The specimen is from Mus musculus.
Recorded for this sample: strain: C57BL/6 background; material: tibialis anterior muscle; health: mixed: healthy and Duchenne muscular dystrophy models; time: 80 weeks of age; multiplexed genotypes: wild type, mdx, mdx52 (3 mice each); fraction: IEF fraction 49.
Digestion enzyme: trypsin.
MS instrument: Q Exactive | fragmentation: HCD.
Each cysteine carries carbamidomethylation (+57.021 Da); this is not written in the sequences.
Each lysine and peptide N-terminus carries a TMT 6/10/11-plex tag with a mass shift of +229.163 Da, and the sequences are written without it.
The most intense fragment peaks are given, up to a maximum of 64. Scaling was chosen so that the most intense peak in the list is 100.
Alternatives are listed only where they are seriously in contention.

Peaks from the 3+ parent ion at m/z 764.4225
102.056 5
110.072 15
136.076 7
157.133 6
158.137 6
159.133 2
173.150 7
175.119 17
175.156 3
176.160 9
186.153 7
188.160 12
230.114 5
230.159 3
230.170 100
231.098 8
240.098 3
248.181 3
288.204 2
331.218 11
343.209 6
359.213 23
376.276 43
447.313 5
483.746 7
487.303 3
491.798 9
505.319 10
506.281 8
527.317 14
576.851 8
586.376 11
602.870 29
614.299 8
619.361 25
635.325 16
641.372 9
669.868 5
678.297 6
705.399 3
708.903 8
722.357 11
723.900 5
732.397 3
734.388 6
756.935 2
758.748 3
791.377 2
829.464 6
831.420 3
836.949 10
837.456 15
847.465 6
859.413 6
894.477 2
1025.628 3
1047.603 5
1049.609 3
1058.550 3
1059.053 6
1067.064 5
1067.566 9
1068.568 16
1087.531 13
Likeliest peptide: EFESHLDKLDNEK, 0.99
Elemental formula: C93[13C]12H166N21[15N]3O32
Theoretical neutral mass: 2290.2414 Da
Cleavages seen: 11 of 12
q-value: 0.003
Species: Mus musculus
Interpreted peaks: 102.056 Imm-E | 110.072 Imm-H | 230.170 whole tag | 331.218 a1 | 359.213 b1 | 376.276 y1 | 487.303 y2-H2O | 505.319 y2 | 506.281 b2 | 586.376 int LDK | 602.870 y6 2+ | 619.361 y3 | 635.325 b3 | 722.357 b4 | 734.388 y4 | 758.748 precursor-NH3 3+ | 829.464 y5-H2O | 831.420 a5 | 836.949 b10 2+ | 837.456 b10 2+ isotope | 847.465 y5 | 859.413 b5 | 1087.531 b7